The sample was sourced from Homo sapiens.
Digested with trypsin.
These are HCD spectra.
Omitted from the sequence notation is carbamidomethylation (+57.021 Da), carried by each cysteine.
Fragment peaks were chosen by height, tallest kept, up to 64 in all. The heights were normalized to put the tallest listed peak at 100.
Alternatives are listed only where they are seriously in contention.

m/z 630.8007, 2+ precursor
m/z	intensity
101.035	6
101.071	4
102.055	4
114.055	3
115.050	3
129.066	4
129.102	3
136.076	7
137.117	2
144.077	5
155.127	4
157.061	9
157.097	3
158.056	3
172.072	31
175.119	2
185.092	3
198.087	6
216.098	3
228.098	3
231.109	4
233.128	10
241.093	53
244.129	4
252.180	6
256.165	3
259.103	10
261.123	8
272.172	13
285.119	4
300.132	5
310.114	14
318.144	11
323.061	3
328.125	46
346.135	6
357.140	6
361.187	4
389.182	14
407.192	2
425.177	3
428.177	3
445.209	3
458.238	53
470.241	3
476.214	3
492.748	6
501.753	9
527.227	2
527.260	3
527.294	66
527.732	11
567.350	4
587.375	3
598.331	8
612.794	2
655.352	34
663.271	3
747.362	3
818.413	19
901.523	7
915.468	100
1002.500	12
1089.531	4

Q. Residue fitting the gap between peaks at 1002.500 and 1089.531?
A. A residue mass of 87.032, that of serine (S), matches the observed gap of 87.031.

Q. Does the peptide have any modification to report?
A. Yes, record carbamylation on the N-terminus.

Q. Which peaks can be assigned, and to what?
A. b1+ (101.035) | internal GA-CO (101.071) | internal GA (129.066) | immonium Y (136.076) | a2+ (144.077) | internal SP-CO (157.097) | b2+ (172.072) | y1+ (175.119) | internal SP (185.092) | a3+ (231.109) | internal PY-CO (233.128) | b3-H2O+ (241.093) | b3+ (259.103) | internal PY (261.123) | y2+ (272.172) | internal PYG (318.144) | b4-H2O+ (328.125) | b4+ (346.135) | internal PYGA (389.182) | b5-H2O+ (425.177) | y9++ (458.238) | y10-H2O++ (492.748) | y10++ (501.753) | y5+ (527.294) | y6+ (598.331) | y7+ (655.352) | b7+ (663.271) | y8+ (818.413) | y9+ (915.468) | y10+ (1002.500) | y11+ (1089.531)

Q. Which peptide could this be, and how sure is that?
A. {"[Carbamyl]-GASSPYGAPGTPR": "very high, 99%"}

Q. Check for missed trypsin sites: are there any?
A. The peptide contains none.

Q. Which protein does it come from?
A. Telomere-associated protein RIF1 (RIF1, Q5UIP0), residues 399 to 411.

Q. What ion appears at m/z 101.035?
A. It is b1+ at m/z 101.035: the first residue (G), charge 1+.

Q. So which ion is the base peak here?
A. Identity of m/z 915.468: y9+ - the last 9 residues (PYGAPGTPR), charge 1+.